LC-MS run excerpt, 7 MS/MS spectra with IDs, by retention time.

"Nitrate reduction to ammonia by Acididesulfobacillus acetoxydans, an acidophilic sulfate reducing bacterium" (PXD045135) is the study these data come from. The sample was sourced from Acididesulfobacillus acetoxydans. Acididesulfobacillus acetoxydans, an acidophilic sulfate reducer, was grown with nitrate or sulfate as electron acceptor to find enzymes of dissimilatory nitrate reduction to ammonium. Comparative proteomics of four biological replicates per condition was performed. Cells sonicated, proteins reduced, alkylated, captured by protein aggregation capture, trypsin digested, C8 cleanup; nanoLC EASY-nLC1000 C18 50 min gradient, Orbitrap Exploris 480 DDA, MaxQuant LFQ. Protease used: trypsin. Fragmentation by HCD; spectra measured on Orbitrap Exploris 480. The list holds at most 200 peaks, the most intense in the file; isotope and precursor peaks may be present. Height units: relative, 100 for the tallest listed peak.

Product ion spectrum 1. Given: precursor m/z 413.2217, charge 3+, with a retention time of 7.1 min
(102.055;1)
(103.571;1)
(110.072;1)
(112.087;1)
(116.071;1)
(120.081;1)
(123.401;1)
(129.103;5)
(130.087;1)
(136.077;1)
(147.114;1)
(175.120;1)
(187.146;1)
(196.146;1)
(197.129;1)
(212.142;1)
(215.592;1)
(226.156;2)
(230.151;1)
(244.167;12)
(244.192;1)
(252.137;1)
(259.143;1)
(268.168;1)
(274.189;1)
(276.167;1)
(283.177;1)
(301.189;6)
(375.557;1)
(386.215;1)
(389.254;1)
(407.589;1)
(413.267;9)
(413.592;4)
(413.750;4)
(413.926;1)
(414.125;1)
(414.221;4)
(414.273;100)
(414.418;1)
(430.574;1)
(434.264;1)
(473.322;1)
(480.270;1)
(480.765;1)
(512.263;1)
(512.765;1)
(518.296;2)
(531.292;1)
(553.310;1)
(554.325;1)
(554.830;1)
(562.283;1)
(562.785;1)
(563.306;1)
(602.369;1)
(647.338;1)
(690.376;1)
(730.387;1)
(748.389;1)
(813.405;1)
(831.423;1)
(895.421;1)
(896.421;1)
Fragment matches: y1 = 175.120; y2 = 276.167; y3 = 389.254; y4 = 518.296; y5 = 647.338; y6 = 748.389; y7 = 895.421; y8^2+ = 512.263; y9^2+ = 562.785; y2-17 = 259.143; y7-64 = 831.423; b2-18 = 197.129; a2 = 187.146; imm E = 102.055; imm R-17 = 112.087; y8^2+ M+1 = 512.765; y7 M+1 = 896.421
Match: LTKM(+15.99)TEELTR (99%)
Theoretical neutral mass: 1236.6384 Da

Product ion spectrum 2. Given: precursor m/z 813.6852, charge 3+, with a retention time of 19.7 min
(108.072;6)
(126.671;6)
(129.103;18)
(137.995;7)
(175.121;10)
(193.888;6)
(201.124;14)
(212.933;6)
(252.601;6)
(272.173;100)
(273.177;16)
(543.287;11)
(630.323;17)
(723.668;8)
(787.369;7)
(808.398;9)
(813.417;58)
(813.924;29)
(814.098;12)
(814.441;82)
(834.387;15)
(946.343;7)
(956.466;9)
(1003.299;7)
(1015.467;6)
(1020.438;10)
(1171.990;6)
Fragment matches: y1 = 175.121; y2 = 272.173; y5 = 543.287; y6 = 630.323; y8 = 834.387; y10 = 1020.438; a2 = 201.124; y2 M+1 = 273.177
Match: DLKDLM(+15.99)QEGDEEGEGM(+15.99)SGVDPR (90%)
Theoretical neutral mass: 2438.0213 Da

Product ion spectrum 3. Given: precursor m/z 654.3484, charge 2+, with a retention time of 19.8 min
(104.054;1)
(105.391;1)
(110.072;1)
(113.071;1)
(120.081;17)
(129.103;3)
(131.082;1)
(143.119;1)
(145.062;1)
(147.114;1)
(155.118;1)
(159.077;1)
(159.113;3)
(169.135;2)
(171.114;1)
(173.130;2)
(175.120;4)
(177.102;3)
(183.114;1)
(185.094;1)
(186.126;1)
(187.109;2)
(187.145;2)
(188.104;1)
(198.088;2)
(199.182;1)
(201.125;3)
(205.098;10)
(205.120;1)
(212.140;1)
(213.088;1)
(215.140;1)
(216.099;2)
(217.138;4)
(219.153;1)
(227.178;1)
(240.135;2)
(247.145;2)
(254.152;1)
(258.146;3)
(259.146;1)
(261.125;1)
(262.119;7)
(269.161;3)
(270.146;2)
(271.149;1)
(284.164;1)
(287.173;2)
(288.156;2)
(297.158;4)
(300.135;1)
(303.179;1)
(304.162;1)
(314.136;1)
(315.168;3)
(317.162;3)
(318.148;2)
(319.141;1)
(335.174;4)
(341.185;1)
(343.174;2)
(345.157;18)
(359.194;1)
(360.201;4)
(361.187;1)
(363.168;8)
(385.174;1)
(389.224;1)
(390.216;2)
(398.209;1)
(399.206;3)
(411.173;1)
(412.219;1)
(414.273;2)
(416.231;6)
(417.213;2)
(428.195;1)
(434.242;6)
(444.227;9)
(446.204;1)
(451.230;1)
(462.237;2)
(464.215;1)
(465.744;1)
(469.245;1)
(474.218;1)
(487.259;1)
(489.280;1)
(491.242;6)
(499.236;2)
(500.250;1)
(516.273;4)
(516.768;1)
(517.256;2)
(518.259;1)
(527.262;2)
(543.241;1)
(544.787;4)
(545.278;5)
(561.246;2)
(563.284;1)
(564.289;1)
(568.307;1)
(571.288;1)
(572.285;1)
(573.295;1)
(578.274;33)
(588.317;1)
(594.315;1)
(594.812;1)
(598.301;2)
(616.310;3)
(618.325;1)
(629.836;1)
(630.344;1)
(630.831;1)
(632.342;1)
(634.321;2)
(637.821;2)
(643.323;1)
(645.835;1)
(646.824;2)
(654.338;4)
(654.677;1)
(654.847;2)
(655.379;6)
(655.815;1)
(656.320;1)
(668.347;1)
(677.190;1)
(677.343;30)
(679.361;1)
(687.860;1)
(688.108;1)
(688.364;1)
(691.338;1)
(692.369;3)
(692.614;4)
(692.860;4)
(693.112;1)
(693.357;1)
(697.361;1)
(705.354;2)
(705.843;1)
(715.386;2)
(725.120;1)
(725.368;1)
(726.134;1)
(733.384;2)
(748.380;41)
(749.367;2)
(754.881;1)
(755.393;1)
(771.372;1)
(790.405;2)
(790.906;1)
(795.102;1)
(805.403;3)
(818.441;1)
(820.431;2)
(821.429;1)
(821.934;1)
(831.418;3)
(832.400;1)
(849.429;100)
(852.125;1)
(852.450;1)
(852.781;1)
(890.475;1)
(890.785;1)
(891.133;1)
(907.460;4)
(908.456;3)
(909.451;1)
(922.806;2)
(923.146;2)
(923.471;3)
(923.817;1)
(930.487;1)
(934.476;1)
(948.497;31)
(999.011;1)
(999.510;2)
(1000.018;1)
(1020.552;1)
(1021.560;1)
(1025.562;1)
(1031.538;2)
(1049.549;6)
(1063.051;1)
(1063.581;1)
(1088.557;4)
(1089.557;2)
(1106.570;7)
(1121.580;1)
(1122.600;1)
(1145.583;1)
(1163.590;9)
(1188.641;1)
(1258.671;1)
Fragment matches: y1 = 147.114; y4 = 414.273; y6 = 632.342; y8 = 820.431; y9 = 907.460; y10 = 1020.552; b2 = 187.109; b3 = 288.156; y1-18 = 129.103; y7-18 = 715.386; b3-18 = 270.146; a2 = 159.113; parent-17^2+ = 645.835; imm M = 104.054; b3-18 M+1 = 271.149; y8 M+1 = 821.429; y9 M+1 = 908.456; y10 M+1 = 1021.560
Match: SVTLSSTMSPAVK (90%)
Theoretical neutral mass: 1306.6803 Da
Further peaks fit a co-eluting peptide: SGIIMPDTAKEKPQEGEVVAVGPGKMEKGER, 5+, precursor 654.34. Ions: b2 = 145.062; y1 = 175.120; b3 = 258.146; y2 = 304.162; y3 = 361.187; y4 = 489.280; y5 = 618.325; y6 = 749.367; y9 = 1031.538; y10 = 1088.557; y12 = 1258.671

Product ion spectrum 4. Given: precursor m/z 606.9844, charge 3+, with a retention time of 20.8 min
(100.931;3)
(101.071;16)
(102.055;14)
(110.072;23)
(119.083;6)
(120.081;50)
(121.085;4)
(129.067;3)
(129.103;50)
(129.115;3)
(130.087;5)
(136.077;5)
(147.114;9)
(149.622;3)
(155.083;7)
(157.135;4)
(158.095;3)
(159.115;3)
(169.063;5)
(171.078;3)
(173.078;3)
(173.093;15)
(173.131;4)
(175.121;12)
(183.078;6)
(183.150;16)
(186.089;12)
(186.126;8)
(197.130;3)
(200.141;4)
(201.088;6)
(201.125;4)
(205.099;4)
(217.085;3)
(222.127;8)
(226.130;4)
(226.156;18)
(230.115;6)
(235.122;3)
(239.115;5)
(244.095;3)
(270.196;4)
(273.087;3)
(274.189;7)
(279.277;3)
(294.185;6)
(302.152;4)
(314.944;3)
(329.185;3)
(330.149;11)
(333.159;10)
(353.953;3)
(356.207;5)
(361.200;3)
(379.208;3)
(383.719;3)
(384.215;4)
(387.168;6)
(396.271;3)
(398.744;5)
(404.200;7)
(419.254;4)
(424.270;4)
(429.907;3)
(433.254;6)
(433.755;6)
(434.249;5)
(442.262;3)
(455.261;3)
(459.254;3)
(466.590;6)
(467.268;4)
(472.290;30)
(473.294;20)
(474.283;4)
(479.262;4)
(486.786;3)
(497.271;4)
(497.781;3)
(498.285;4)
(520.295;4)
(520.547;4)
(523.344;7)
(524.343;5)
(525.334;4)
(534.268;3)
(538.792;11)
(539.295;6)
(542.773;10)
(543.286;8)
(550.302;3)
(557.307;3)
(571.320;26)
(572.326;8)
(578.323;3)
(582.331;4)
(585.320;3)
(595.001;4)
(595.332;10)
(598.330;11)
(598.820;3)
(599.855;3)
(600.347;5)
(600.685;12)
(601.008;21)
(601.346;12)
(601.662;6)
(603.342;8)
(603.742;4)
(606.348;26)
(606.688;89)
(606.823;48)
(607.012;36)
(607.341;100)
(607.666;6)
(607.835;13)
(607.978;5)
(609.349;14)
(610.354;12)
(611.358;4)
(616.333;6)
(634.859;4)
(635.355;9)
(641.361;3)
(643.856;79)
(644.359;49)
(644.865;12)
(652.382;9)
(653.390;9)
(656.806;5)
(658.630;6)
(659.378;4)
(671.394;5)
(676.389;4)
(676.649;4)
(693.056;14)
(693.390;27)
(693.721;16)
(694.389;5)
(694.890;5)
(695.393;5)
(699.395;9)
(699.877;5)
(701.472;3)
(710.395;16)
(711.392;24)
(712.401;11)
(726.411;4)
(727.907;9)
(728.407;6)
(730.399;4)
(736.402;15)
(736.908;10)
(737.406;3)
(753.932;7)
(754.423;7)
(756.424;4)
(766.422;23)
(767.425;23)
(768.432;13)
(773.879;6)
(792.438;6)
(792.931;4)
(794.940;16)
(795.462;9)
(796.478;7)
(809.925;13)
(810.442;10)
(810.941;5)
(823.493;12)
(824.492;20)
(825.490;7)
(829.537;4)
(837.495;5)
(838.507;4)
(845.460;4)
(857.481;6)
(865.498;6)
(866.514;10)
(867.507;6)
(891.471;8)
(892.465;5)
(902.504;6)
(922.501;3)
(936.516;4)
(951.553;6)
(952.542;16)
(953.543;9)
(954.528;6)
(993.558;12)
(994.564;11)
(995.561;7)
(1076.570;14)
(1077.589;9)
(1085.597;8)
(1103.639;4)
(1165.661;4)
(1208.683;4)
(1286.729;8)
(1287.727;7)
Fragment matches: y1 = 147.114; y2 = 294.185; y4 = 479.262; y5 = 616.333; y7 = 891.471; y9 = 1076.570; y9^2+ = 538.792; y10^2+ = 595.332; y11 = 1286.729; y11^2+ = 643.856; y13^2+ = 736.402; y14^2+ = 809.925; y15^2+ = 845.460; b2 = 201.088; y1-18 = 129.103; y1-17 = 130.087; y11-17^2+ = 635.355; b2-18 = 183.078; b3-18 = 330.149; b4-18 = 387.168; a1 = 102.055; a2 = 173.093; int(FGQ) = 333.159; int(PIGKFQ) = 671.394; imm Q = 101.071; imm H = 110.072; imm F = 120.081; imm F M+1 = 121.085; y9^2+ M+1 = 539.295; y11^2+ M+1 = 644.359; y11^2+ M+2 = 644.865; y13^2+ M+1 = 736.908; y13^2+ M+2 = 737.406; y11 M+1 = 1287.727
Match: EAFGQPIGKFQHNAFK (90%)
Theoretical neutral mass: 1817.9213 Da
Further peaks fit a co-eluting peptide: RLPGVENVQLTHPSIR, 3+, precursor 606.01. Ions: y1 = 175.121; b2 = 270.196; b4 = 424.270; y4 = 472.290; y5 = 609.349; b6 = 652.382; y6 = 710.395; b7 = 766.422; b8 = 865.498; b9 = 993.558

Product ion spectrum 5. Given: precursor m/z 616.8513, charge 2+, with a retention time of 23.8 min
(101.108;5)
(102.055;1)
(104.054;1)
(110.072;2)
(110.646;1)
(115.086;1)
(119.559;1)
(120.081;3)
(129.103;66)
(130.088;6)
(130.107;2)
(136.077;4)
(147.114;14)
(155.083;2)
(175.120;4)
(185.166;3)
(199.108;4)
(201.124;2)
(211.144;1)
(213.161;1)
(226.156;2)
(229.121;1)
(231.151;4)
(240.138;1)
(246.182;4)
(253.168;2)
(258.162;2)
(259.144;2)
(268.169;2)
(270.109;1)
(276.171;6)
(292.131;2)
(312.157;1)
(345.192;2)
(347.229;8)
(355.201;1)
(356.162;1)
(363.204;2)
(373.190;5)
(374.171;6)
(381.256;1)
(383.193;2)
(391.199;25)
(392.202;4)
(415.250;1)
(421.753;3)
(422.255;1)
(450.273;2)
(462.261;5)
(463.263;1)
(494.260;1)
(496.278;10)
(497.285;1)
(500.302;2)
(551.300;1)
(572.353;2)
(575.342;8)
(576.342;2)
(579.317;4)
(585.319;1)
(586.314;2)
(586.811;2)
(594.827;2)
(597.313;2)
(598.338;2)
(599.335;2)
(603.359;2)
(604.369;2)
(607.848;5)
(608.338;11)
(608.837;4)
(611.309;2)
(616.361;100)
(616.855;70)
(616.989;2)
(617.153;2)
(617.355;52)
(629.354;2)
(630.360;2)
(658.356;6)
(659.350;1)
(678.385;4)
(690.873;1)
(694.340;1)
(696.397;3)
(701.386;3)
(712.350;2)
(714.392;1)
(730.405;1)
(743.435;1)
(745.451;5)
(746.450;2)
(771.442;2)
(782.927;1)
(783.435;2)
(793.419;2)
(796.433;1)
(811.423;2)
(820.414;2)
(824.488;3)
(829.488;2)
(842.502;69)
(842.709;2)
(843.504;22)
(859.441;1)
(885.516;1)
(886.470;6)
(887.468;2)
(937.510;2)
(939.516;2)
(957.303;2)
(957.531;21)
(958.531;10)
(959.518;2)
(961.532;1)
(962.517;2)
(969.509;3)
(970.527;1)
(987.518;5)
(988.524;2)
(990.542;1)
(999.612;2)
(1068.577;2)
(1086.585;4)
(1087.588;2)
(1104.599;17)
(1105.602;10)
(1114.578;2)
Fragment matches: y1 = 147.114; y2 = 246.182; y3 = 347.229; y4 = 462.261; y5 = 575.342; y7 = 745.451; y8 = 842.502; y8^2+ = 421.753; y9 = 957.531; y10 = 1104.599; b2 = 276.171; b3 = 391.199; b6 = 658.356; b7 = 771.442; b8 = 886.470; b9 = 987.518; b9^2+ = 494.260; b10 = 1086.585; y1-18 = 129.103; y1-17 = 130.088; y8-18 = 824.488; y9-18 = 939.516; b2-18 = 258.162; b2-17 = 259.144; b3-18 = 373.190; b3-17 = 374.171; b9-18 = 969.509; b10-18 = 1068.577; a1 = 101.108; a3 = 363.204; a6 = 630.360; a9 = 959.518; parent-18^2+ = 607.848; parent-17^2+ = 608.338; parent^2+ = 616.855; int(PG) = 155.083; int(TV) = 201.124; int(LD) = 229.121; int(PGI) = 268.169; int(DPG) = 270.109; int(DPGI) = 383.193; int(PGILD) = 496.278; imm F = 120.081; y1-18 M+1 = 130.107; b3 M+1 = 392.202; y8^2+ M+1 = 422.255; y4 M+1 = 463.263; int(PGILD) M+1 = 497.285; y5 M+1 = 576.342; parent-17^2+ M+1 = 608.837; parent^2+ M+1 = 617.355; y7 M+1 = 746.450; y8 M+1 = 843.504; b8 M+1 = 887.468; y9 M+1 = 958.531; b9 M+1 = 988.524; b10 M+1 = 1087.588; y10 M+1 = 1105.602
Match: KFDPGILDTVK (99%)
Theoretical neutral mass: 1231.6812 Da

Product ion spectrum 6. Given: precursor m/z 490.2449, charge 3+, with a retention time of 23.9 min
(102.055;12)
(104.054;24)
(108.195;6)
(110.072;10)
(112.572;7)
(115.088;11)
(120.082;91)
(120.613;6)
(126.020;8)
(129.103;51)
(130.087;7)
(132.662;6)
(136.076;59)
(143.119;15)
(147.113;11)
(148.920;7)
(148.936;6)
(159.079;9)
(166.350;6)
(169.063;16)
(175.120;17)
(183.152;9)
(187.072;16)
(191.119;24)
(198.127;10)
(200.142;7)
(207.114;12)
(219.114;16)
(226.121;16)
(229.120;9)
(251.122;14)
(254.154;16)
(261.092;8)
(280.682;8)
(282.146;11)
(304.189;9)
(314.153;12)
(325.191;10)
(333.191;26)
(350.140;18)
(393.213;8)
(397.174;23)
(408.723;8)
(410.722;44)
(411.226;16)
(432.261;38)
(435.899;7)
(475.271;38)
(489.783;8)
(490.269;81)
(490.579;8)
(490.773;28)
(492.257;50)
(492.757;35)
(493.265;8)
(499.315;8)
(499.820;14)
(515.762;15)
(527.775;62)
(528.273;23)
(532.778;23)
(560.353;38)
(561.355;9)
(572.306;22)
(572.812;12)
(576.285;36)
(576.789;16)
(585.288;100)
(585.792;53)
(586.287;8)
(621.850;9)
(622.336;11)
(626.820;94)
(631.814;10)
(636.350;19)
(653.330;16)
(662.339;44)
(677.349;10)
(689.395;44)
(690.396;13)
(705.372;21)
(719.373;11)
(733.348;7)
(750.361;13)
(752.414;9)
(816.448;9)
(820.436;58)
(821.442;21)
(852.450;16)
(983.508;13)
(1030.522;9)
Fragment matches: y1 = 175.120; y3 = 333.191; y4 = 432.261; y5 = 560.353; y5^2+ = 280.682; y6 = 689.395; y7 = 820.436; y7^2+ = 410.722; y8 = 983.508; y8^2+ = 492.257; y9^2+ = 527.775; y10^2+ = 585.288; b2 = 187.072; y10-18^2+ = 576.285; b2-18 = 169.063; b3-18 = 282.146; b4-18 = 397.174; a1 = 102.055; a2 = 159.079; int(LD) = 229.120; int(ME) = 261.092; imm M = 104.054; imm Y = 136.076; y7^2+ M+1 = 411.226; y8^2+ M+1 = 492.757; y9^2+ M+1 = 528.273; y5 M+1 = 561.355; y10-18^2+ M+1 = 576.789; y10^2+ M+1 = 585.792; y6 M+1 = 690.396; y7 M+1 = 821.442
Match: EGLDAYMEKVSAR (99%)
Theoretical neutral mass: 1467.7028 Da

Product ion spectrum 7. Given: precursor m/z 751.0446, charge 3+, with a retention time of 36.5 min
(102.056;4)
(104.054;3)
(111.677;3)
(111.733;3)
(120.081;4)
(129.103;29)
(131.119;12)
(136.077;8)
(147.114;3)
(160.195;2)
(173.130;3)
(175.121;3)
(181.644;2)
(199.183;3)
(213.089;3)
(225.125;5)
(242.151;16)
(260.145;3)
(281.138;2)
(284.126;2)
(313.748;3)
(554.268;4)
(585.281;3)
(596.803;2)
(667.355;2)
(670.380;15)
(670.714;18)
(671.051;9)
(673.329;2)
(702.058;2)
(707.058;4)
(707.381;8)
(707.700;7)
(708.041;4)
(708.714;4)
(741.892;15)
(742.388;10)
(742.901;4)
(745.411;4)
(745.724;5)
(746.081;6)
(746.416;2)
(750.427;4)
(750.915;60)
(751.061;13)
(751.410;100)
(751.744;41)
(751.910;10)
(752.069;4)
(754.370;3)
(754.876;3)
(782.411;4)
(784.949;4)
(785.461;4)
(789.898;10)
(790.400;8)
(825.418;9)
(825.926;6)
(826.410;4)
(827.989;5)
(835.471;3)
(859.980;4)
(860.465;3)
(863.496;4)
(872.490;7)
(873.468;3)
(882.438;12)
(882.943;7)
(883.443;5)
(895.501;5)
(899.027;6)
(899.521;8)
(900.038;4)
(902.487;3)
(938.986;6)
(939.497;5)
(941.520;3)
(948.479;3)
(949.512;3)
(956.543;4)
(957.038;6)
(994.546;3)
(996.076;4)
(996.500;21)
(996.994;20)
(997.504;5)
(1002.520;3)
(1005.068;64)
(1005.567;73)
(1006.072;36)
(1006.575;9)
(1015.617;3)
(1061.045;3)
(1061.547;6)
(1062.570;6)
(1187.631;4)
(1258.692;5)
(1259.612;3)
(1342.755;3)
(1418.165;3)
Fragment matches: y1 = 175.121; y11^2+ = 596.803; y14^2+ = 754.370; y15^2+ = 789.898; y16^2+ = 825.418; y17^2+ = 882.438; y18^2+ = 938.986; y19^2+ = 996.500; b2 = 260.145; b6 = 673.329; b5-17 = 585.281; imm E = 102.056; imm M = 104.054; y14^2+ M+1 = 754.876; y15^2+ M+1 = 790.400; y16^2+ M+1 = 825.926; y17^2+ M+1 = 882.943; y17^2+ M+2 = 883.443; y19^2+ M+1 = 996.994; y19^2+ M+2 = 997.504
Match: MKDLNAASVEAAMRMVEGTAR (90%)
Theoretical neutral mass: 2250.0919 Da